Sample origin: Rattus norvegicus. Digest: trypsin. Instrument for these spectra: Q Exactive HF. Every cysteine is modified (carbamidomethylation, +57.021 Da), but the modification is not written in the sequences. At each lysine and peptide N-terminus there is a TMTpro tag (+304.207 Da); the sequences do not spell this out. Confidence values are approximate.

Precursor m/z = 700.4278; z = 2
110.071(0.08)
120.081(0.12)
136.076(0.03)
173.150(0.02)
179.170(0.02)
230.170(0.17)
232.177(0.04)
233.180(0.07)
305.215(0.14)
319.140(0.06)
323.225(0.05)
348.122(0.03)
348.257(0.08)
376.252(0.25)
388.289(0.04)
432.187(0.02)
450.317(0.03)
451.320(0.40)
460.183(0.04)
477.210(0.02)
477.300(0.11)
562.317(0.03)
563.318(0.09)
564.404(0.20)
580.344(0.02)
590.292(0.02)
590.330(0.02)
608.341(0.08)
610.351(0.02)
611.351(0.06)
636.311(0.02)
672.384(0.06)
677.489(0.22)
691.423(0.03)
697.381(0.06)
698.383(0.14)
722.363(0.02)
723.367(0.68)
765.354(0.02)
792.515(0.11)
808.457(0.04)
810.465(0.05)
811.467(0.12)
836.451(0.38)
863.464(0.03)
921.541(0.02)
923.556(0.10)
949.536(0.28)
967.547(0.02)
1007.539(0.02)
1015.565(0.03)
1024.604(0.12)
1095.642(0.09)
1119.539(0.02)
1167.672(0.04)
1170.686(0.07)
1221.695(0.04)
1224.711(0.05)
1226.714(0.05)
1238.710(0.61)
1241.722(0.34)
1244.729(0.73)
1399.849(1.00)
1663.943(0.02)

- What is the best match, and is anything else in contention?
  ATMDIIK
Confidence: confident, 99%

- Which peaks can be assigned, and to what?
  305.215 -> tag ion, 348.122 -> internal TMD, 348.257 -> a1, 376.252 -> b1, 451.320 -> y1, 477.300 -> b2, 564.404 -> y2, 580.344 -> a3, 590.330 -> b3-H2O, 608.341 -> b3, 677.489 -> y3, 691.423 -> prec-H2O 2+, 723.367 -> b4, 792.515 -> y4, 808.457 -> a5, 836.451 -> b5, 921.541 -> a6, 923.556 -> y5, 949.536 -> b6, 1024.604 -> y6, 1399.849 -> prec

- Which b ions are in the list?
  b1, b2, b3, b4, b5 and b6.

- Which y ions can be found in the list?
  y1, y2, y3, y4, y5 and y6.